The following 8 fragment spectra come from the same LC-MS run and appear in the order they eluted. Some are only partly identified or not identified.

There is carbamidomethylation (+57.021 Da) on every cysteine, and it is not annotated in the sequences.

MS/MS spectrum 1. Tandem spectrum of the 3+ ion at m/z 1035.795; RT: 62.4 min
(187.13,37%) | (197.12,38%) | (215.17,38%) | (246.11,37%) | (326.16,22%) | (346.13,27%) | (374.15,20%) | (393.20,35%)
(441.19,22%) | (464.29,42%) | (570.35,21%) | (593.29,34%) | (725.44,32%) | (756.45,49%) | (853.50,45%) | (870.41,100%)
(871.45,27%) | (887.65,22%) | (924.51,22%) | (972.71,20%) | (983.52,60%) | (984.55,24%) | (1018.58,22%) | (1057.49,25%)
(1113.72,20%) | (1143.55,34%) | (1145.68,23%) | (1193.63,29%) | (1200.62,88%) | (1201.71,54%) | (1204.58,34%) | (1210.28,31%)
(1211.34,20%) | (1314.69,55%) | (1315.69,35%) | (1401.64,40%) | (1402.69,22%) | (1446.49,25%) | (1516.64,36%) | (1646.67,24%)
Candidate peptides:
1) MKEEEVE[Methyl]ALMAGQEDSNGCINYEAFVK (20%)
2) MKEEE[Methyl]VEALMAGQEDSNGCINYEAFVK (20%)
3) MKE[Methyl]EEVEALMAGQEDSNGCINYEAFVK (20%)
4) MKEE[Methyl]EVEALMAGQEDSNGCINYEAFVK (20%)
5) another sequence or form (20%)
Same sequence; the site is what is uncertain.
Interpreted peaks for the leading candidate: 246.11: y2 | 393.20: y3 | 197.12: y3++ | 464.29: y4 | 593.29: y5 | 756.45: y6 | 870.41: y7 | 983.52: y8 | 1143.55: y9 | 1200.62: y10 | 1314.69: y11 | 1401.64: y12 | 1516.64: y13 | 374.15: b6++ | 1204.58: b10 | 887.65: y15++ or b16-H2O++ | 871.45: y7 M+1 | 984.55: y8 M+1 | 1201.71: y10 M+1 | 1315.69: y11 M+1 | 1402.69: y12 M+1

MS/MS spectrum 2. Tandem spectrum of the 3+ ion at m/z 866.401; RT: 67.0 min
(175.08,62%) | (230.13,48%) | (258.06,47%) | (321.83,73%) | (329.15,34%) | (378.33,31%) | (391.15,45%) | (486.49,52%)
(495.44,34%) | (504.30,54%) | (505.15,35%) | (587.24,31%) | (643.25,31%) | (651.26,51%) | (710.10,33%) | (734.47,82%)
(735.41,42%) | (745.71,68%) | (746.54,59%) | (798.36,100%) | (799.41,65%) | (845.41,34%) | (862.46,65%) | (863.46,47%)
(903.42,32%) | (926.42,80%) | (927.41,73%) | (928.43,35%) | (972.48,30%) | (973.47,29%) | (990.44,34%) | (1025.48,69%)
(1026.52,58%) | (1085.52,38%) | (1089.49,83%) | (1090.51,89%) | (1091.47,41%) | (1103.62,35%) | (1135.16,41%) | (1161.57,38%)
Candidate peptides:
1) QEAPPHIFSISDNAYQ[Deamidated]FM[Oxidation]LTDR (60%)
2) QEAPPHIFSISDN[Deamidated]AYQFM[Oxidation]LTDR (15%)
3) QEAPPHIFSISDNAYQFM[Oxidation]LTDR isolated at M+1 (5%)
4) another sequence or form (20%)
Interpreted peaks for the leading candidate: 175.08: y1 | 391.15: y3 | 504.30: y4 | 651.26: y5 | 798.36: y6 | 927.41: y7 | 1090.51: y8 | 1161.57: y9 | 1135.16: y19++ | 258.06: b2 | 329.15: b3 | 230.13: a2 | 799.41: y6 M+1 | 928.43: y7 M+1 | 1091.47: y8 M+1

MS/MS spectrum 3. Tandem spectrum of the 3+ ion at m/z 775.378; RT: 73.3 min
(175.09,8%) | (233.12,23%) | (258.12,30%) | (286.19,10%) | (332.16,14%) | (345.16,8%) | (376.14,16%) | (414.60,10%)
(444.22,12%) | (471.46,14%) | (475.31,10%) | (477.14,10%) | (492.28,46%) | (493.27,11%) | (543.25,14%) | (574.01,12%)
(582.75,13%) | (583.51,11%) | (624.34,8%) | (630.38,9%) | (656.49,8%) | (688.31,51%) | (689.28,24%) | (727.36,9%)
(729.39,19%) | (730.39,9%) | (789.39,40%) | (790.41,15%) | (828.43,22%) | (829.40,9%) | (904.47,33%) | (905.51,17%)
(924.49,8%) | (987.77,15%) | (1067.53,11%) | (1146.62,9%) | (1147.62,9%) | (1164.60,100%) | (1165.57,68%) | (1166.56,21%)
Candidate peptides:
1) WVDTQVVLAM[Oxidation]PYDTPVPGYR isolated at M+1 (70%)
2) WVDTQ[Deamidated]VVLAM[Oxidation]PYDTPVPGYR (5%)
3) another sequence or form (25%)
Either deamidation, or the instrument picked a heavier isotope.
Interpreted peaks for the leading candidate: 175.09: y1 | 492.28: y4 | 688.31: y6 | 789.39: y7 | 904.47: y8 | 1067.53: y9 | 1164.60: y10 | 582.75: y10++ | 656.49: y11++ | 286.19: b2 | 630.38: b5 | 729.39: b6 | 828.43: b7 | 471.46: b8++ | 475.31: y4-NH3 | 1146.62: y10-H2O | 574.01: y10-H2O++ | 924.49: b8-NH3 | 258.12: a2 | 493.27: y4 M+1 | 689.28: y6 M+1 | 730.39: b6 M+1 | 790.41: y7 M+1 | 829.40: b7 M+1 | 905.51: y8 M+1 | 1165.57: y10 M+1

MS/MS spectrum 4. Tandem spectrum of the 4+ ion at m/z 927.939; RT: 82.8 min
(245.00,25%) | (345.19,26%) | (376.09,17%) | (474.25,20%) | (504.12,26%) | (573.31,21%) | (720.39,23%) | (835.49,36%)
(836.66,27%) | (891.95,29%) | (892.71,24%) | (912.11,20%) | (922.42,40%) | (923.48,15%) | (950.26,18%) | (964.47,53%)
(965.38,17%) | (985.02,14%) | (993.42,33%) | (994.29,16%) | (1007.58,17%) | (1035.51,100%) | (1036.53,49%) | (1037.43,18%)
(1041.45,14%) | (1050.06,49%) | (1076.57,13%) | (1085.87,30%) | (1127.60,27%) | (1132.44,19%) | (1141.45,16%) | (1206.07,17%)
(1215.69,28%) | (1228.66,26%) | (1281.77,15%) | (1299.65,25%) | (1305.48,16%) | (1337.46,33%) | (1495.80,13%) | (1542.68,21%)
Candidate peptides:
1) KIEFEQFLPM[Oxidation]MQ[Deamidated]AISNNKDQATYEDFVEGLR (30%)
2) KIEFEQFLPMM[Oxidation]Q[Deamidated]AISNNKDQATYEDFVEGLR (20%)
3) KIEFEQFLPM[Oxidation]MQAISN[Deamidated]NKDQATYEDFVEGLR (15%)
4) KIEFEQFLP[Oxidation]MMQ[Deamidated]AISNNKDQATYEDFVEGLR (15%)
5) another sequence or form (20%)
Same sequence; the site is what is uncertain.
Interpreted peaks for the leading candidate: 345.19: y3 | 474.25: y4 | 573.31: y5 | 720.39: y6 | 835.49: y7 | 964.47: y8 | 1127.60: y9 | 1228.66: y10 | 1299.65: y11 | 1542.68: y13 | 950.26: y16++ | 993.42: y17++ | 1050.06: y18++ | 1085.87: y19++ | 1215.69: y21++ | 1337.46: y23++ | 922.42: b7 | 1035.51: b8 | 1206.07: b20++ | 1076.57: y19-H2O++ | 1007.58: a8 | 1041.45: y18-NH3++ or y18-H2O++ | 1132.44: b9 or b19-H2O++ | 923.48: b7 M+1 | 965.38: y8 M+1 | 1036.53: b8 M+1

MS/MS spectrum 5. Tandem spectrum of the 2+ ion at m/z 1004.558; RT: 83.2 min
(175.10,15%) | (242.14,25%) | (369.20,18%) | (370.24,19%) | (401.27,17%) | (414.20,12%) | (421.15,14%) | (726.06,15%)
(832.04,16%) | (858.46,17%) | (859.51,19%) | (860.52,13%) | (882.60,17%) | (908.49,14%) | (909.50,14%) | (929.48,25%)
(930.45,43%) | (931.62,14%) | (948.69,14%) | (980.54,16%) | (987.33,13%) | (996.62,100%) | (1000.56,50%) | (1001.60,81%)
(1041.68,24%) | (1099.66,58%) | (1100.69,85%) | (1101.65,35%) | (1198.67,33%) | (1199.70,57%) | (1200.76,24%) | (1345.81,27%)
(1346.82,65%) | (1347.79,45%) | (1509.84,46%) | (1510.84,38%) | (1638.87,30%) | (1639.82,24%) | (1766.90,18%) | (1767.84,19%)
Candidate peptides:
1) LKQEYFVVAATLQ[Deamidated]DIIR (85%)
2) another sequence or form (15%)
Interpreted peaks: 175.10: y1 | 401.27: y3 | 859.51: y7 | 930.45: y8 | 1001.60: y9 | 1100.69: y10 | 1199.70: y11 | 1346.82: y12 | 1509.84: y13 | 1638.87: y14 | 1766.90: y15 | 242.14: b2 | 370.24: b3 | 908.49: b7 | 1345.81: b12-H2O | 860.52: y7 M+1 | 931.62: y8 M+1 | 1101.65: y10 M+1 | 1200.76: y11 M+1 | 1347.79: y12 M+1 | 1510.84: y13 M+1 | 1639.82: y14 M+1 | 1767.84: y15 M+1

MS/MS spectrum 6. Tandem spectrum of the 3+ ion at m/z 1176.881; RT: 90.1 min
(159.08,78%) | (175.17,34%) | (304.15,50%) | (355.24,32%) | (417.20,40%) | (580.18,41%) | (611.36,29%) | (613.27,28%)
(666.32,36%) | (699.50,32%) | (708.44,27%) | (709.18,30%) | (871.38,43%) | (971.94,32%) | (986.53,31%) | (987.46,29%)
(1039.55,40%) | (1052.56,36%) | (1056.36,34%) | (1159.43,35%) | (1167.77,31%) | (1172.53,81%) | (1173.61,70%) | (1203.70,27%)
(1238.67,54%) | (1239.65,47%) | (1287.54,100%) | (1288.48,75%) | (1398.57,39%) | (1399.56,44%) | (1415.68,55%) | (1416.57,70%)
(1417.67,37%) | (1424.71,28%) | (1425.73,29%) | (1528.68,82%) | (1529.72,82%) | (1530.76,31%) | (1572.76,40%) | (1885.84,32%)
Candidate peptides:
1) VTGEPKPEITWWFEGEILQDGEDYQYIER isolated at M+1 (35%)
2) VTGEPKPEITWWFEGEILQ[Deamidated]DGEDYQYIER (25%)
3) another sequence or form (40%)
Either deamidation, or the instrument picked a heavier isotope.
Interpreted peaks for the leading candidate: 175.17: y1 | 304.15: y2 | 417.20: y3 | 580.18: y4 | 708.44: y5 | 871.38: y6 | 986.53: y7 | 1172.53: y9 | 1287.54: y10 | 1415.68: y11 | 1528.68: y12 | 355.24: b7++ | 1424.71: b12 | 1398.57: y11-NH3 | 1052.56: b10 or y17++ | 1238.67: b11 or y19++ | 159.08: Imm-W | 1173.61: y9 M+1 | 1288.48: y10 M+1 | 1425.73: b12 M+1 | 1529.72: y12 M+1

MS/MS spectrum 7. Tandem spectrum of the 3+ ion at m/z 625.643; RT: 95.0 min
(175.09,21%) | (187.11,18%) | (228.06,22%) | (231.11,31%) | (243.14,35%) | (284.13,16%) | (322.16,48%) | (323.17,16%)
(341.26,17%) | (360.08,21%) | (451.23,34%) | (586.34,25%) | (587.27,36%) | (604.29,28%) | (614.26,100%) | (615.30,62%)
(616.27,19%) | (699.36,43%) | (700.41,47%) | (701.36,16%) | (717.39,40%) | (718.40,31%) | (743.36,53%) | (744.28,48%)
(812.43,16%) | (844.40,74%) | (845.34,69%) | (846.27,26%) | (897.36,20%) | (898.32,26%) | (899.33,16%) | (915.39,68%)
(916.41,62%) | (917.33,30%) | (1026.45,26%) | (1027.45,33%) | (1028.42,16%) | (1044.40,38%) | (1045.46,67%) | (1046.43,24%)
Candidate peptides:
1) QFTIGGLLEATEYEFR isolated at M+1 (40%)
2) another sequence or form (60%)
Interpreted peaks: 175.09: y1 | 322.16: y2 | 451.23: y3 | 614.26: y4 | 743.36: y5 | 844.40: y6 | 915.39: y7 | 1044.40: y8 | 604.29: b6 | 717.39: b7 | 897.36: y7-H2O | 898.32: y7-NH3 | 1026.45: y8-H2O | 360.08: b3-NH3 | 586.34: b6-H2O | 587.27: b6-NH3 | 699.36: b7-H2O | 812.43: b8-H2O | 899.33: y7-NH3 M+1

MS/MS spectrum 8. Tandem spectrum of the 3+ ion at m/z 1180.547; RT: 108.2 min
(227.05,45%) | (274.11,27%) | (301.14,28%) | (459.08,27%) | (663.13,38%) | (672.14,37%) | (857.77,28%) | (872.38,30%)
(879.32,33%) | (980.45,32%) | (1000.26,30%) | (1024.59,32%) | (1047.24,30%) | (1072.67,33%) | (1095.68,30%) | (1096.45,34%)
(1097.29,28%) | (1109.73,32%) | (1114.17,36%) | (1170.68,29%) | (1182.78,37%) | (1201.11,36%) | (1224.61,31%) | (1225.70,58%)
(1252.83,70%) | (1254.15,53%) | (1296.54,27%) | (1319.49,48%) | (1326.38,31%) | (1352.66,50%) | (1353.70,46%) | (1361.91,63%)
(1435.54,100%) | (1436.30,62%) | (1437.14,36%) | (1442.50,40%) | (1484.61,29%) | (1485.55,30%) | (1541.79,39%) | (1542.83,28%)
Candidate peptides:
1) AGGANSNVFSMFEQTQIQ[Deamidated]EFKEAFTIMDQNR (40%)
2) AGGANSNVFSMFEQ[Deamidated]TQIQEFKEAFTIMDQNR (15%)
3) AGGANSNVFSMFEQTQ[Deamidated]IQEFKEAFTIMDQNR (15%)
4) AGGAN[Deamidated]SNVFSMFEQTQIQEFKEAFTIMDQNR (5%)
5) another sequence or form (25%)
Same sequence; the site is what is uncertain.
Interpreted peaks for the leading candidate: 663.13: y5 | 1024.59: y8 | 1095.68: y9 | 1224.61: y10 | 1352.66: y11 | 1000.26: y16++ | 1252.83: y20++ | 1361.91: y22++ | 1435.54: y23++ | 1484.61: y24++ | 879.32: y21+++ or y14++ | 1541.79: y25++ or b15 | 1353.70: y11 M+1

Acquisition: The sample was prepared from Homo sapiens. Cryosections lysed in SDS buffer with sonication, reduced (TCEP), alkylated (IAA), S-Trap trypsin digestion; nano-LC C18 120 min gradient, DIA acquisition on Orbitrap with iRT standards; MaxQuant library-based LFQ. Proteins were proteolysed with trypsin. Spectra were acquired by HCD fragmentation; the instrument was Orbitrap Fusion Lumos. Fragments were measured at unit resolution, so match them within 0.5 m/z.